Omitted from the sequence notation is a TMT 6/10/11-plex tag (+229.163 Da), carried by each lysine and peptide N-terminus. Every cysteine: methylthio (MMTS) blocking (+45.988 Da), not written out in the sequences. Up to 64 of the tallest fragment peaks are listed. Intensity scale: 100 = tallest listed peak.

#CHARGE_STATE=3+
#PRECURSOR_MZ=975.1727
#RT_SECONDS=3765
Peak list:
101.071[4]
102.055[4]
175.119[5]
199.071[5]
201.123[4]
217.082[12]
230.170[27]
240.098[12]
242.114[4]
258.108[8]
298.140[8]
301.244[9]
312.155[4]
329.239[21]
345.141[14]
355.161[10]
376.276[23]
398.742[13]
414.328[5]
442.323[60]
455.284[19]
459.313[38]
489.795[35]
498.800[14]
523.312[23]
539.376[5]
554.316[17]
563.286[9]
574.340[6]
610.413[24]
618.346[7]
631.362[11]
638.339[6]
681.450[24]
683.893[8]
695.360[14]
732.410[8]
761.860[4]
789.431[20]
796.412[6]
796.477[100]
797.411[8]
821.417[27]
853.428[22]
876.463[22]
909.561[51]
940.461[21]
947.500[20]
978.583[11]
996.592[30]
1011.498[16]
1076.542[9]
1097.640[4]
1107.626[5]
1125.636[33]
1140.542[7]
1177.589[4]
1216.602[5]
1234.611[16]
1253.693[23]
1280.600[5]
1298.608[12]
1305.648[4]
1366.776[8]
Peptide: VIPAADLSEQISTAGTEASGTGN[Deamidated]M[Oxidation]K [confident]
Precursor mass error: +2.2 ppm; Explained intensity: 81%; Backbone bonds with an ion: 21 of 24; Observed mass: 2922.496 Da
Matched peaks: 796.477 (b6), 442.323 (b2), 909.561 (b7), 459.313 (y2-CH4SO), 1125.636 (b9), 996.592 (b8), 230.170 (whole tag), 610.413 (b4), 681.450 (b5), 376.276 (y1), 1253.693 (b10), 523.312 (y2), 876.463 (y7-CH4SO), 853.428 (y6), 329.239 (b1), 940.461 (y7), 947.500 (y8-CH4SO), 789.431 (y6-CH4SO), 1234.611 (y11-CH4SO), 1011.498 (y8), 695.360 (y4), 345.141 (int(SEQ)), 1298.608 (y11), 217.082 (int(SE)), 240.098 (int(EQ-H2O)), 631.362 (y4-CH4SO), 978.583 (b8-H2O), 355.161 (int(PAAD)), 1076.542 (y9-CH4SO), 301.244 (a1), 1366.776 (b11), 732.410 (y5-CH4SO), 258.108 (int(EQ)), 1140.542 (y9), 638.339 (y3), 574.340 (y3-CH4SO), 796.412 (y5), 1107.626 (b9-H2O), 414.328 (a2), 539.376 (b3), 1280.600 (y11-H2O), 199.071 (int(SE-H2O)), 201.123 (int(LS)), 1305.648 (y12-CH4SO), 1177.589 (y10-CH4SO), 1097.640 (a9), 101.071 (Q immonium), 102.055 (E immonium)

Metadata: Sample origin: Mus musculus. Sample details: strain: C57BL/6J; material: quadriceps muscle; extract: TiO2 phosphopeptide enrichment (acetyl-lysine flow-through); sex: male; mixed groups: young, aged, aged + Corylin, pooled reference. For digestion, trypsin was used. Spectra from Orbitrap Fusion Lumos.